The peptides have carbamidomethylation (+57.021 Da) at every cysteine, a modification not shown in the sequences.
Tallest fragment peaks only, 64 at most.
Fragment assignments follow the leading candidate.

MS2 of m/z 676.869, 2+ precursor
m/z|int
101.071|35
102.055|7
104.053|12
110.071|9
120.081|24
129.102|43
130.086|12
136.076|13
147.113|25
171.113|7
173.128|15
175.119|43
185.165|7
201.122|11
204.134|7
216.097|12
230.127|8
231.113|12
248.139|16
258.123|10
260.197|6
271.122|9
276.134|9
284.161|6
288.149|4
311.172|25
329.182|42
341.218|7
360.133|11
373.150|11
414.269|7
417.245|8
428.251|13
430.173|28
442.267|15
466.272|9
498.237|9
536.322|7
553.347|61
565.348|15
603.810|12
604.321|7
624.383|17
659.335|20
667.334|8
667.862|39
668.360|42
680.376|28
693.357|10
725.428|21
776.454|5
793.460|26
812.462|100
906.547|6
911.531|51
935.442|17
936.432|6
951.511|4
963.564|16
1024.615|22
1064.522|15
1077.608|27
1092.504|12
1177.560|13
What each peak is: {"147.113": "y_1 +K", "466.272": "y_3 +YR", "565.348": "y_4 +V", "680.376": "y_5 +D", "793.460": "y_6 +L", "906.547": "y_7 +L", "963.564": "y_8 +G", "1077.608": "y_9 +N", "276.134": "b_2 +QF", "603.810": "b_10(2+)", "129.102": "y_1-18", "130.086": "y_1-17", "604.321": "y_10-17(2+)", "258.123": "b_2-18", "373.150": "b_3-17", "430.173": "b_4-17", "101.071": "a_1", "248.139": "a_2", "667.862": "parent-18(2+)", "668.360": "parent-17(2+)", "120.081": "Imm-F", "136.076": "Imm-Y"}
ID: QFNGLLDVYRK
Estimated confidence: low
Competing matches: QFNGLIDVYRK - low
Neutral mass: 1351.723 Da

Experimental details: The digestion used trypsin. MS/MS acquired on Q Exactive HF.